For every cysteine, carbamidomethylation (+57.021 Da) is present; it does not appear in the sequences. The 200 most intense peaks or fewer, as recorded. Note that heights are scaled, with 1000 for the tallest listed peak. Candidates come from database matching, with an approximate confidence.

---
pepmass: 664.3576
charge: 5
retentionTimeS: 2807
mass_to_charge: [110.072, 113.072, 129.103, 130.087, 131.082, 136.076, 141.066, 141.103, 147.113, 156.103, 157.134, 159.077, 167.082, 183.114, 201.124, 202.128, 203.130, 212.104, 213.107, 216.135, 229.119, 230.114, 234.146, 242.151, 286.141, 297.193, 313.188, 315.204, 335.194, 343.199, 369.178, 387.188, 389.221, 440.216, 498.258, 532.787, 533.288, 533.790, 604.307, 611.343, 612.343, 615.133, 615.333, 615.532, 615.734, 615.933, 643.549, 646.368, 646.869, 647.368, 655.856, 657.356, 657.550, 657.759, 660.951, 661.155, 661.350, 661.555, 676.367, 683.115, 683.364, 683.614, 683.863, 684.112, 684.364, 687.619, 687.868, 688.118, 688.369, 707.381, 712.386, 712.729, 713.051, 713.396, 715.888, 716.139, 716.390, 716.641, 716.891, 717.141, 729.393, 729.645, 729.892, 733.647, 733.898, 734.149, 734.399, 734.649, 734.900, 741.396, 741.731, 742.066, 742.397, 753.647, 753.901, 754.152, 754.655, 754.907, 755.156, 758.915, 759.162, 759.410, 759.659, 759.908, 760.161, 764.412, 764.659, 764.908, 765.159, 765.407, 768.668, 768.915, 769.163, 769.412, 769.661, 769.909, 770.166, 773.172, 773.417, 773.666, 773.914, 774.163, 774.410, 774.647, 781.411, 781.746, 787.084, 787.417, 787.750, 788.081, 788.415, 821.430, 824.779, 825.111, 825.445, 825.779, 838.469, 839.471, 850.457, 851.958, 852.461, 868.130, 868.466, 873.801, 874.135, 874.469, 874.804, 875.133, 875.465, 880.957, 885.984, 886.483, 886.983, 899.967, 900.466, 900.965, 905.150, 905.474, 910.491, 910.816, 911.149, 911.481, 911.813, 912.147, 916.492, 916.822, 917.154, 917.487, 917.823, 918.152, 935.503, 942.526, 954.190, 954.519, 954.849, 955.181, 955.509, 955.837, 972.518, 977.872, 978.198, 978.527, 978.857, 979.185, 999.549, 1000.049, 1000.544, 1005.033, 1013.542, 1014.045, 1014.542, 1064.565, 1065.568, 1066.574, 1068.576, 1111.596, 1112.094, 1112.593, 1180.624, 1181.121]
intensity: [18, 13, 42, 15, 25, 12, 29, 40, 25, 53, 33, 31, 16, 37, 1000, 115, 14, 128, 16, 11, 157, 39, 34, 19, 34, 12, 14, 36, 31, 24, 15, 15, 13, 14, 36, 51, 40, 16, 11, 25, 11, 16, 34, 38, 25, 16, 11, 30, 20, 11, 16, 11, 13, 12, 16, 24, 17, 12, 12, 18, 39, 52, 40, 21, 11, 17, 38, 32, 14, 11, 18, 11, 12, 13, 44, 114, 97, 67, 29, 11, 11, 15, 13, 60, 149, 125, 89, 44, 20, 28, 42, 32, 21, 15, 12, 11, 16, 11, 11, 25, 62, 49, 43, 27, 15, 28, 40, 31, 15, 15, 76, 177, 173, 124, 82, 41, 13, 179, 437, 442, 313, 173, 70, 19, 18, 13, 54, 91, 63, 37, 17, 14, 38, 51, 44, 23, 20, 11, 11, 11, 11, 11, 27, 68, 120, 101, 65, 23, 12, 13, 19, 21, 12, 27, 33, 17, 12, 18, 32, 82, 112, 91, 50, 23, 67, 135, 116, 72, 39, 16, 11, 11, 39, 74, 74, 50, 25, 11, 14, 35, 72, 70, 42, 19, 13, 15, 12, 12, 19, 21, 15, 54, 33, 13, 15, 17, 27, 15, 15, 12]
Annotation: 110.07 H immonium | 129.10 y1-H2O | 130.09 y1-NH3 | 136.08 Y immonium | 147.11 y1 | 201.12 a2 | 202.13 a2 iso1 | 203.13 a2 iso2 | 212.10 internal-GTA-H2O | 213.11 internal-GTA-H2O iso1 | 216.14 y2-H2O | 229.12 b2 | 230.11 internal-GTA | 234.15 y2 | 286.14 b3 | 313.19 internal-AIQ | 335.19 y3 | 343.20 internal-DVK | 369.18 b4-H2O | 387.19 b4 | 389.22 internal-IQF | 440.22 b5-H2O | 498.26 y4 | 532.79 y9(2+) | 533.29 y9(2+) iso1 | 533.79 y9(2+) iso2 | 611.34 y5 | 612.34 y5 iso1 | 646.37 y11(2+) | 646.87 y11(2+) iso1 | 647.37 y11(2+) iso2 | 660.95 precursor-NH3(5+) | 661.16 precursor-NH3(5+) iso1 | 661.35 precursor-NH3(5+) iso2 | 661.56 precursor-NH3(5+) iso3 | 712.39 y18(3+) | 741.40 y19(3+) | 741.73 y19(3+) iso1 | 742.07 y19(3+) iso2 | 742.40 y19(3+) iso3 | 773.42 y13-NH3(2+) | 773.91 y13-NH3(2+) iso1 | 774.41 y13-NH3(2+) iso2 | 787.08 y20(3+) | 787.42 y20(3+) iso1 | 787.75 y20(3+) iso2 | 788.08 y20(3+) iso3 | 824.78 y21(3+) | 825.11 y21(3+) iso1 | 825.45 y21(3+) iso2 | 825.78 y21(3+) iso3 | 838.47 y7 | 839.47 y7 iso1 | 850.46 y14(2+) | 873.80 y22(3+) | 874.14 y22(3+) iso1 | 874.47 y22(3+) iso2 | 874.80 y22(3+) iso3 | 885.98 y15(2+) | 886.48 y15(2+) iso1 | 886.98 y15(2+) iso2 | 916.49 y23(3+) | 916.82 y23(3+) iso1 | 917.15 y23(3+) iso2 | 917.49 y23(3+) iso3 | 942.53 y16(2+) | 954.19 y24(3+) | 954.52 y24(3+) iso1 | 954.85 y24(3+) iso2 | 955.18 y24(3+) iso3 | 999.55 y17(2+) | 1000.05 y17(2+) iso1 | 1000.54 y17(2+) iso2 | 1064.57 y9 | 1065.57 y9 iso1 | 1066.57 y9 iso2 | 1111.60 y19(2+) | 1112.09 y19(2+) iso1 | 1112.59 y19(2+) iso2
Best candidate: DIGTAIQFLHSHNIAHRDVKPENLLYTSK
Estimated confidence: confident
Molecular formula: C148H233N43O44
Calculated monoisotopic mass: 3316.7317 Da
Precursor mass error: +6.0 ppm
Backbone bonds with an ion: 22 of 28
From protein: MAP kinase-activated protein kinase 3 (MAPKAPK3, Q16644)
Species: Homo sapiens
Precursor neutral mass: 3316.752 Da
Stretches of unproven order: D1-I2, H16-D18, V19-K20, P21-E22, N23-L24

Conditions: Species of origin: Homo sapiens. enzyme=trypsin. Ion dissociation was performed by HCD.